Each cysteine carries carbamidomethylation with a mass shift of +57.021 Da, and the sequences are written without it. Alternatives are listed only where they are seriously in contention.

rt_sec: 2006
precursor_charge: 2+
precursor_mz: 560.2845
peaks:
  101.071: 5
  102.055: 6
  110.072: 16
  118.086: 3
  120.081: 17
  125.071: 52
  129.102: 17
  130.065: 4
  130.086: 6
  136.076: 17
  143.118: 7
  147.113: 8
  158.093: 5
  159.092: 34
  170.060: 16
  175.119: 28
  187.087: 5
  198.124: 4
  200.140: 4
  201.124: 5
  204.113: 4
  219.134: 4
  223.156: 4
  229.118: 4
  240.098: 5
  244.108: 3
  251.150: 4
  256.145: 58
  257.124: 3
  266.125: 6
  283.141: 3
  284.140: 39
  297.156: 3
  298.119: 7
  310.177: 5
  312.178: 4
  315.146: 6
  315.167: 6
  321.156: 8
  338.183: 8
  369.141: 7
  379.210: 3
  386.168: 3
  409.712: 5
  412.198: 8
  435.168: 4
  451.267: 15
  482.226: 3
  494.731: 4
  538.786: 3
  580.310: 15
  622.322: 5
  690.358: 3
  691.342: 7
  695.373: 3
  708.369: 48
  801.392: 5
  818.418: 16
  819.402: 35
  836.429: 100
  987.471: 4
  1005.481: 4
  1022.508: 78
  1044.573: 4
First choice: PWQQELYR, probability 0.99
Chemical formula: C52H74N14O14; Precursor error: +3.2 ppm; Backbone bonds with an ion: 7 of 7; From protein: Very long-chain specific acyl-CoA dehydrogenase, mitochondrial (ACADVL, P49748); Protein's organism: Homo sapiens; Order not shown by the fragments: none
Fragment assignments: 175.12 -> y1, 338.18 -> y2, 451.27 -> y3, 580.31 -> y4, 708.37 -> y5, 836.43 -> y6, 1022.51 -> y7, 284.14 -> b2, 412.20 -> b3, 158.09 -> y1-NH3, 321.16 -> y2-NH3, 690.36 -> y5-H2O, 691.34 -> y5-NH3, 818.42 -> y6-H2O, 819.40 -> y6-NH3, 409.71 -> y6-H2O²⁺, 1005.48 -> y7-NH3, 256.15 -> a2, 257.12 -> internal-QQ, 315.15 -> internal-WQ, 386.17 -> internal-QQE, 101.07 -> immonium Q, 102.06 -> immonium E, 136.08 -> immonium Y, 159.09 -> immonium W

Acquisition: The sample material stems from Homo sapiens. Sample conditions: clinical group: histologically normal; time: adult; material: kidney; extract: basic reversed-phase peptide fractionation; method: basic reversed-phase fractionation, LTQ Orbitrap Velos; fraction: 22. Method used for fragmentation: HCD.